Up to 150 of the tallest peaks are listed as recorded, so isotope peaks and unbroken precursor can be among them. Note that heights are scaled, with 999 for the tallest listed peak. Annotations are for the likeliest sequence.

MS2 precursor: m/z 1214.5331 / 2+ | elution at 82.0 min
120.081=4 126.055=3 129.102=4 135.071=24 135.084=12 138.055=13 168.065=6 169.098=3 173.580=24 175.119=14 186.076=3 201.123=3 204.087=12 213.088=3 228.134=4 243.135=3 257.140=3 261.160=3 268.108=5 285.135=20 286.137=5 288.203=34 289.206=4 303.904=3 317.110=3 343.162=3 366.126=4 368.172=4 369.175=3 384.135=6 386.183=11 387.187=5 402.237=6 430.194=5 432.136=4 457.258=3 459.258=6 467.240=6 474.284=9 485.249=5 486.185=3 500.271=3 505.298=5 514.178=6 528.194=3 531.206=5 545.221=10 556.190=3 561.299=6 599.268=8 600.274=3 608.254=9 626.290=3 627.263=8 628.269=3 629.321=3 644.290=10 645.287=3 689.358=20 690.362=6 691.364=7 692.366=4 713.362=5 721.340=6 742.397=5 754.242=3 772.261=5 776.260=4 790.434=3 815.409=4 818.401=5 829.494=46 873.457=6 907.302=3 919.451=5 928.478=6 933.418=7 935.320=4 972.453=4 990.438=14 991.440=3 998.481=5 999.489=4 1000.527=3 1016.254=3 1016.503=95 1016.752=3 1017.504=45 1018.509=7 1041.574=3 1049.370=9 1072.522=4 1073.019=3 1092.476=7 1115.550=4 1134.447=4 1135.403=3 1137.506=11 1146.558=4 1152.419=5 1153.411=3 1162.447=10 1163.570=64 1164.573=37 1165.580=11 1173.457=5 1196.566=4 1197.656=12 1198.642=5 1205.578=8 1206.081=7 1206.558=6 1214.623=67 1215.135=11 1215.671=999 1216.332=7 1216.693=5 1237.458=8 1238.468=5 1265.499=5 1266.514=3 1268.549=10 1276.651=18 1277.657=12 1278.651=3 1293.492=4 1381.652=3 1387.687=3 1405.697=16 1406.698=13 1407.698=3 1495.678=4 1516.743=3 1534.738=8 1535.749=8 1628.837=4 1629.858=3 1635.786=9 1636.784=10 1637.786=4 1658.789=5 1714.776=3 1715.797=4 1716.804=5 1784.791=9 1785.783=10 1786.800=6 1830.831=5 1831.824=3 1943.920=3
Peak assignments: y1+ +R (175.119), y2+ +L (288.203), y5+ +GTD (561.299), y7+ +GA (689.358), y8+ +E (818.401), y9+ +T (919.451), y10+ +P (1016.503), y11+ +F (1163.570), y12+ +I (1276.651), y13+ +E (1405.697), y14+ +E (1534.738), y15+ +T (1635.786), y16+ +C(mmts) (1784.791), b5+ (531.206), b6+ +L (644.290), b10+ (1152.419), b11+ +I (1265.499), y13-H2O+ (1387.687), b5-NH3+ (514.178), b6-NH3+ (627.263), b7-NH3+ (776.260), int NL (228.134), int EI (243.135), int IF (261.160), int SDN (317.110), int DNL (343.162), int GTDL (387.187), int SDNL (430.194), int DSDN (432.136), int IFPT (459.258), Imm-F (120.081), y2+ M+1 (289.206), b6-NH3+ M+1 (628.269), y7+ M+1 (690.362), y10+ M+1 (1017.504), y10+ M+2 (1018.509), y11+ M+1 (1164.573), y11+ M+2 (1165.580), y12+ M+1 (1277.657), y12+ M+2 (1278.651), y13+ M+1 (1406.698), y13+ M+2 (1407.698), y14+ M+1 (1535.749), y15+ M+1 (1636.784), y15+ M+2 (1637.786), y16+ M+1 (1785.783), y16+ M+2 (1786.800)
Potential peptides:
#1 VDSDNLC(mmts)TEEIFPTEGAGTDLR: very strong, 99%
Molecular formula: C100H158N26O40S2 | Monoisotopic mass: 2427.0570 Da | Precursor mass error: -2.2 ppm | Matched intensity: 25% | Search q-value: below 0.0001 | From protein: NADH-ubiquinone oxidoreductase 75 kDa subunit, mitochondrial (Ndufs1, Q91VD9) | Position in protein: 361-382 | Observed mass: 2427.052 Da

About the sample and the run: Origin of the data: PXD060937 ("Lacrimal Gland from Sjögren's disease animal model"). Sample: Mus musculus. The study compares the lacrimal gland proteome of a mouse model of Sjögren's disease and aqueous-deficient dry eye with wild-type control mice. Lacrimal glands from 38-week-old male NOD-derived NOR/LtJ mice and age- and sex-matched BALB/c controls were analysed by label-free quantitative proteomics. Lacrimal glands lysed in 8 M urea buffer, sonicated; 200 µg protein digested with trypsin/Lys-C on S-Trap; nanoLC (C18, 120 min gradient) on Orbitrap Fusion, DDA top-20 HCD, label-free quantitation. The sample: material: lacrimal gland; strain: BALB/c; health: healthy control; time: 38 weeks of age; extract: urea lysate, S-Trap tryptic digest. Proteolysis was carried out with trypsin. Precursors were fragmented using HCD; instrument: Orbitrap Fusion ETD.